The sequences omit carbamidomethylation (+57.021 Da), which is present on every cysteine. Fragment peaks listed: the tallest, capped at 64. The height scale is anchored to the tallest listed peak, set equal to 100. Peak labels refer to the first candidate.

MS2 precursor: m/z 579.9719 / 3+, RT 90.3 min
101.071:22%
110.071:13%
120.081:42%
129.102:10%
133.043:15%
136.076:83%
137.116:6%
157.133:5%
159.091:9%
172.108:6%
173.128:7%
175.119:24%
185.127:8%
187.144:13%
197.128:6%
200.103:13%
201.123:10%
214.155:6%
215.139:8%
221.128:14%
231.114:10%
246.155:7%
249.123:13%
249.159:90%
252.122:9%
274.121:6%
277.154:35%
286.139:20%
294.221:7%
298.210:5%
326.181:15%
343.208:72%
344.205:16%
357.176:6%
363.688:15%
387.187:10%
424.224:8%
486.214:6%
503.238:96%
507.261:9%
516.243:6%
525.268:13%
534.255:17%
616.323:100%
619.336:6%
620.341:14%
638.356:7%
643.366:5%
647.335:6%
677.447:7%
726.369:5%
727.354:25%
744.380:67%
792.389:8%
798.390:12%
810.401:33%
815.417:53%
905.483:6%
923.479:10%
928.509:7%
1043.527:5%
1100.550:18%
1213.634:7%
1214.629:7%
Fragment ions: 101.071 = imm(Q), 120.081 = imm(F), 133.043 = imm(C(cam)), 136.076 = imm(Y), 157.133 = internal IA-CO, 172.108 = y3++, 175.119 = y1, 185.127 = internal IA, 187.144 = internal TL-CO, 197.128 = internal TL-H2O, 200.103 = internal AQ, 215.139 = internal TL, 221.128 = internal FT-CO, 231.114 = internal FT-H2O, 246.155 = y2, 249.123 = internal FT, 249.159 = a2, 252.122 = y4++, 274.121 = internal LC, 277.154 = b2, 286.139 = internal LGD, 326.181 = y3-NH3, 343.208 = y3, 357.176 = internal GDIA, 387.187 = internal TLGD, 424.224 = b3, 486.214 = y4-NH3, 503.238 = y4, 507.261 = b4-H2O, 525.268 = b4, 616.323 = y5, 620.341 = b5-H2O, 638.356 = b5, 727.354 = y6-NH3, 744.380 = y6, 792.389 = b7-H2O, 798.390 = y7-NH3, 810.401 = b7, 815.417 = y7, 905.483 = b8-H2O, 923.479 = b8, 928.509 = y8, 1043.527 = y9, 1100.550 = y10, 1213.634 = y11, 1214.629 = y11 M+1
Hits:
1. YIFTLGDIAQLCPAR - 99%
Modifications: only the fixed ones; Chemical formula: C79H124N20O22S; Calculated mass: 1736.8920 Da; Precursor mass error: +1.1 ppm; Share of listed intensity explained: 87%; Organism: Homo sapiens; Order not shown by the fragments: Y1-I2

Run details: Sample source (organism): Homo sapiens. Experimental condition: extract: whole proteome; method: triplex SILAC (light/medium/heavy), basic reversed-phase fractionation, Q Exactive; silac mix: light lenalidomide 1 uM, medium lenalidomide 10 uM, heavy DMSO; fraction: 08. Protein digestion was performed with trypsin. Fragmented by HCD.